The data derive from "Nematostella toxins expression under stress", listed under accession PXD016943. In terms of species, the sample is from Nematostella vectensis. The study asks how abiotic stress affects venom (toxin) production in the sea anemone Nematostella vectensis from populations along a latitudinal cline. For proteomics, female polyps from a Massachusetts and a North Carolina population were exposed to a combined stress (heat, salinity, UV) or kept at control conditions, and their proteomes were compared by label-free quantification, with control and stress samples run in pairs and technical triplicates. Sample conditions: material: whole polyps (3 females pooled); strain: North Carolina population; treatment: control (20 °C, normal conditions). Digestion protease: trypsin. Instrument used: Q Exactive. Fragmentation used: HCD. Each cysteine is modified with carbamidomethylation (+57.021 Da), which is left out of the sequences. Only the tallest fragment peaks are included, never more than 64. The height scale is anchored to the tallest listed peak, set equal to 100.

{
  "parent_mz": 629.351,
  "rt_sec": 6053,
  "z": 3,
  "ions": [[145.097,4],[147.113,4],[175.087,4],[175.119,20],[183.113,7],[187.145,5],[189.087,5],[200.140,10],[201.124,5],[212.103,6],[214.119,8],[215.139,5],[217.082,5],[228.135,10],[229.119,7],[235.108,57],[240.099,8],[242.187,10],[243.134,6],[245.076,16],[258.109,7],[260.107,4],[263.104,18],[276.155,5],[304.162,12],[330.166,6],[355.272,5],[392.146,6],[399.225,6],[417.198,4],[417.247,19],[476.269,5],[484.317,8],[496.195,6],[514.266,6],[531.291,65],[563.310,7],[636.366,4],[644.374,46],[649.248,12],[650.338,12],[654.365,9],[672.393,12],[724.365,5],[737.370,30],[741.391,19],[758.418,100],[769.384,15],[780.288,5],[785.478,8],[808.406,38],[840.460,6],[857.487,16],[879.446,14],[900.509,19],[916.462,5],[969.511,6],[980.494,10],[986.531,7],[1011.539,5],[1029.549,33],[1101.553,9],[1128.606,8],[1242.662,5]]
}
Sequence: LKLESTLDEVNLNLER
Estimated probability: 0.99
Mods: none
Backbone bonds with an ion: 13 of 15
Species: Nematostella vectensis
Order not shown by the fragments: L1-K2, S5-T6
Peak identities:
758.418  y6
531.291  y4
644.374  y5
1029.549  b9
175.119  y1
900.509  b8
741.391  y6-NH3
417.247  y3
857.487  y7
245.076  internal DE
304.162  y2
672.393  b6
228.135  internal NL
200.140  internal NL-CO
242.187  b2
1101.553  y9
484.317  b4
785.478  b7
214.119  internal VN
229.119  internal LD
986.531  y8
969.511  y8-NH3
514.266  y4-NH3
243.134  internal LE
840.460  y7-NH3
330.166  internal LES
189.087  internal ST
217.082  internal ES
215.139  internal TL
1242.662  b11
1011.539  b9-H2O
355.272  b3
187.145  internal TL-CO
201.124  internal LD-CO
417.198  internal STLD